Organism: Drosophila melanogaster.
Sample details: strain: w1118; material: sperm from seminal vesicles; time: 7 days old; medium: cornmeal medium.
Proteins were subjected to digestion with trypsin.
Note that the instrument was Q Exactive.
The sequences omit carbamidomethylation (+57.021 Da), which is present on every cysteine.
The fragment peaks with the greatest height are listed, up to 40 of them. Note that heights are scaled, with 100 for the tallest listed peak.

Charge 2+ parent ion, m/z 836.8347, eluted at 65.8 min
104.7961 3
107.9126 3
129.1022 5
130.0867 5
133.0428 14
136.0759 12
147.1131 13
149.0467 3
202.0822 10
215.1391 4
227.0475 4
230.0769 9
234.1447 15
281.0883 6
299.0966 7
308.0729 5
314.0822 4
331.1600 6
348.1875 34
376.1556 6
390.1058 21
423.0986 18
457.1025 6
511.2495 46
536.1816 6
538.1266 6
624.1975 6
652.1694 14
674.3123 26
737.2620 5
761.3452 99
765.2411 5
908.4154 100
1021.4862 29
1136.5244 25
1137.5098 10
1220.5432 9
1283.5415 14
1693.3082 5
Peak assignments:
147.1131  y1
234.1447  y2
348.1875  y3
511.2495  y4
674.3123  y5
761.3452  y6
908.4154  y7
1021.4862  y8
1136.5244  y9
230.0769  b2
390.1058  b3
652.1694  b5
129.1022  y1-H2O
130.0867  y1-NH3
331.1600  y3-NH3
202.0822  a2
308.0729  internal-CM(ox)
376.1556  internal-M(ox)DL
423.0986  internal-DCM(ox)
536.1816  internal-CM(ox)DL
538.1266  internal-DCM(ox)D
133.0428  imm(C(cam))
136.0759  imm(Y)
Plausible peptides:
- NDCM(ox)DLFSYYNSK, secure, 99%
Mods: oxidation on M4; Formula: C71H101N17O26S2; Error: +0.2 ppm; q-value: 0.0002; From protein: Male fertility factor kl3 (kl-3, A8Y5B7); Order not fixed by the main ion series: N1-D2